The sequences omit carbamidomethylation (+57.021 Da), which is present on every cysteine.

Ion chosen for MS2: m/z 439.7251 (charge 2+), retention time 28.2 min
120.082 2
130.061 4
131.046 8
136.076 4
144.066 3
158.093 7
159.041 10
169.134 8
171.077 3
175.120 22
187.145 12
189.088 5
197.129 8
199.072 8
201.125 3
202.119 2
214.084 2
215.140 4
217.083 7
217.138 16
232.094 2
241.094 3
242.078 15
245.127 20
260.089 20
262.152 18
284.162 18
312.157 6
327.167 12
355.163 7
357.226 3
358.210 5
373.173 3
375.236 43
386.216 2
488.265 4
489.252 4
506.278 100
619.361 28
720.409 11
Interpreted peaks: {"y1 +R": 175.120, "y2 +S": 262.152, "y3 +I": 375.236, "y4 +M": 506.278, "y5 +L": 619.361, "y6 +T": 720.409, "b1 +[Carbamyl]-D": 159.041, "b2 +T": 260.089, "b3 +L": 373.173, "y1-NH3": 158.093, "y2-NH3": 245.127, "y3-H2O": 357.226, "y3-NH3": 358.210, "y4-H2O": 488.265, "y4-NH3": 489.252, "b2-H2O": 242.078, "b3-H2O": 355.163, "a1": 131.046, "a2": 232.094, "int(TL-CO)": 187.145, "int(TL-H2O)": 197.129, "int(IS)": 201.125, "int(TL)": 215.140}
Peptide matches:
  [Carbamyl]-DTLMISR - fairly confident
Modifications: carbamylation on the N-terminus | Elemental formula: C35H63N11O13S | Error: +3.3 ppm | Intensity explained: 78% | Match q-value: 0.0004

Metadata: Sample origin: Homo sapiens. The sample: material: serum; clinical group: HLA-conferred type 1 diabetes risk. Cleavage enzyme: trypsin. MS/MS on Q Exactive HF, fragmentation by HCD.